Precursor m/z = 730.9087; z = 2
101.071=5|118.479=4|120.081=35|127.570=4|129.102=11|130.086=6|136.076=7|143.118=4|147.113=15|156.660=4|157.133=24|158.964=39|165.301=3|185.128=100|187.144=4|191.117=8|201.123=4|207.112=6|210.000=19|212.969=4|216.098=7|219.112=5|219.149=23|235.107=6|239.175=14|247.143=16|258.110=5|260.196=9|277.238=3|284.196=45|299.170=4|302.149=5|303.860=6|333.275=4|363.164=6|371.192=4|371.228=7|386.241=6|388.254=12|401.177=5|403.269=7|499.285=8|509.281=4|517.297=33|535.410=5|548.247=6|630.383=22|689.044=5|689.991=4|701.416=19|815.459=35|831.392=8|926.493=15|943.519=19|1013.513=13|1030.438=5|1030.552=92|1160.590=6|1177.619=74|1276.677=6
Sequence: LAVFSQNAIEQLK
Estimated probability: 0.99
Alternative assignments: nothing close
Modified residues: none; Chemical formula: C66H109N17O20; Calculated monoisotopic mass: 1459.8035 Da; Matched intensity: 75%; Cleavages seen: 11 of 12; Protein: 50S ribosomal protein L4p (rpl4p, A0A060HNB3); Residues: 247-259; Species: Nitrososphaera viennensis; Precursor neutral mass: 1459.803 Da
Peak assignments: 101.071 Q immonium, 120.081 F immonium, 129.102 y1-H2O, 130.086 y1-NH3, 147.113 y1, 157.133 a2, 185.128 b2, 207.112 int FS-CO, 216.098 int SQ, 219.149 int VF-CO, 235.107 int FS, 247.143 int VF, 258.110 int EQ, 260.196 y2, 284.196 b3, 299.170 int NAI, 363.164 int FSQ, 371.192 int IEQ, 371.228 y3-NH3, 388.254 y3, 401.177 int SQNA, 499.285 y4-H2O, 517.297 y4, 630.383 y5, 701.416 y6, 815.459 y7, 943.519 y8, 1030.552 y9, 1160.590 y10-NH3, 1177.619 y10, 1276.677 y11

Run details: Derived from Nitrososphaera viennensis EN76. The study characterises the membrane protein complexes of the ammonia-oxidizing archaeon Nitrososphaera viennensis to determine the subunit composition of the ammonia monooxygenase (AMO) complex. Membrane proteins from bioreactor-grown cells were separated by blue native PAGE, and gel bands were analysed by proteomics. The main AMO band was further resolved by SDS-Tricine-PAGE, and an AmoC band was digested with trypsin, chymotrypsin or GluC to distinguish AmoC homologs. The sample: strain: EN76; material: membrane fraction; medium: freshwater medium with ammonium chloride and pyruvate; setting: continuous bioreactor culture; extract: n-dodecyl-beta-D-maltoside solubilised membrane proteins, gel bands. Enzyme: trypsin. Spectra from Q Exactive HF. Processing: isotope clusters collapsed and converted to charge 1; other peaks left as measured.